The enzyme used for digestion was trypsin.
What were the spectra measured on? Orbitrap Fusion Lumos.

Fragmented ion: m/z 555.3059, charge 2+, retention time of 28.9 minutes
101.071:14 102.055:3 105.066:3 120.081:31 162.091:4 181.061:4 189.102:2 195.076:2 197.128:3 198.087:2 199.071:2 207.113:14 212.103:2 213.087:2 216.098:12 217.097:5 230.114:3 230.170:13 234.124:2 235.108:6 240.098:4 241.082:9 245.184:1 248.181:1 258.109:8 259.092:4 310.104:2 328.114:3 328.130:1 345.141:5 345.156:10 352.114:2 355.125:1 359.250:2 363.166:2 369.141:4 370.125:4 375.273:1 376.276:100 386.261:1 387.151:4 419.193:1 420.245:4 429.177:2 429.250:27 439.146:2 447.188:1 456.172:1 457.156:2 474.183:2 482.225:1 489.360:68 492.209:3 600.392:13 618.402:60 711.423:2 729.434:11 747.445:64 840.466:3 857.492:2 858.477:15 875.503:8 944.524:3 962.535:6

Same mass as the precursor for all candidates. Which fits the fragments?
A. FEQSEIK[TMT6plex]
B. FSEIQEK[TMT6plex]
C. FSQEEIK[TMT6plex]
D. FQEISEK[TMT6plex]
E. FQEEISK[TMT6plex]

C, namely FSQEEIK[TMT6plex]. Per candidate, the matched b and y ions number 5 for A, 4 for B, 9 for C, 2 for D and 2 for E.

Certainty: secure
Marked peaks: 101.071 = imm Q | 102.055 = imm E | 120.081 = imm F | 198.087 = internal SQ-H2O | 207.113 = a2+ | 216.098 = internal SQ | 217.097 = b2-H2O+ | 230.114 = internal QE-CO | 230.170 = intact tag | 235.108 = b2+ | 240.098 = internal QE-H2O | 241.082 = internal EE-H2O | 258.109 = internal QE | 259.092 = internal EE | 345.141 = internal SQE | 345.156 = b3-H2O+ | 359.250 = y1-NH3+ | 363.166 = b3+ | 369.141 = internal QEE-H2O | 376.276 = y1+ | 387.151 = internal QEE | 429.250 = y5-H2O++ | 474.183 = internal SQEE | 489.360 = y2+ | 492.209 = b4+ | 600.392 = y3-H2O+ | 618.402 = y3+ | 729.434 = y4-H2O+ | 747.445 = y4+ | 857.492 = y5-H2O+ | 858.477 = y5-NH3+ | 875.503 = y5+ | 944.524 = y6-H2O+ | 962.535 = y6+